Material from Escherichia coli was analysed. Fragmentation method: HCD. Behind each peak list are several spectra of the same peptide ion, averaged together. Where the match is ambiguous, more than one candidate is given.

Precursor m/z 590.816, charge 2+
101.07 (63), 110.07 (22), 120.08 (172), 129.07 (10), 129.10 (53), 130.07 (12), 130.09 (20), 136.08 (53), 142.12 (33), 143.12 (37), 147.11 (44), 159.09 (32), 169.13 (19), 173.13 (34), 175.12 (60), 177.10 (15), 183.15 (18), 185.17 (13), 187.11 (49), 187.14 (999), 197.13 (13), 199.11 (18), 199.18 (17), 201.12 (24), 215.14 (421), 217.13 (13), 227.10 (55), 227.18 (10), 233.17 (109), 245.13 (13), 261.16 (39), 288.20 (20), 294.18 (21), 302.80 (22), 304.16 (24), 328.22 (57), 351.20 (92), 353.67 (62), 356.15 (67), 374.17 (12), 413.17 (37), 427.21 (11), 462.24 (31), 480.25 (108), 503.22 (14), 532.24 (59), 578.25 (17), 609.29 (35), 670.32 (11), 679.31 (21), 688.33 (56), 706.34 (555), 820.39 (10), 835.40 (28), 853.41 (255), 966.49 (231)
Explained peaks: y(1) +K 147.11, y(2) +F 294.18, y(3) +G 351.20, y(4) +E 480.25, y(5) +E 609.29, y(6) +P 706.34, y(6)²⁺ 353.67, y(7) +F 853.41, y(7)²⁺ 427.21, y(8) +I 966.49, b(2) +TI 215.14, b(3) +I 328.22, y(1)-H2O 129.10, y(1)-NH3 130.09, y(4)-H2O 462.24, y(6)-H2O 688.33, y(7)-H2O 835.40, b(2)-H2O 197.13, a(2) 187.14, int. PE-CO 199.11, int. II-CO 199.18, int. FP-CO 217.13, int. PE 227.10, int. II 227.18, int. IF-CO 233.17, int. FP 245.13, int. IF 261.16, int. PEE 356.15, int. FPE 374.17, int. PEEG 413.17, int. FPEE 503.22, imm(F) 120.08
Candidate sequences:
1) TIIFPEEGFK (0.99)
Modified residues: none
Molecular formula: C57H85N11O16
Calculated monoisotopic mass: 1179.6176 Da
Explained intensity: 84%
Cleavages seen: 8 of 9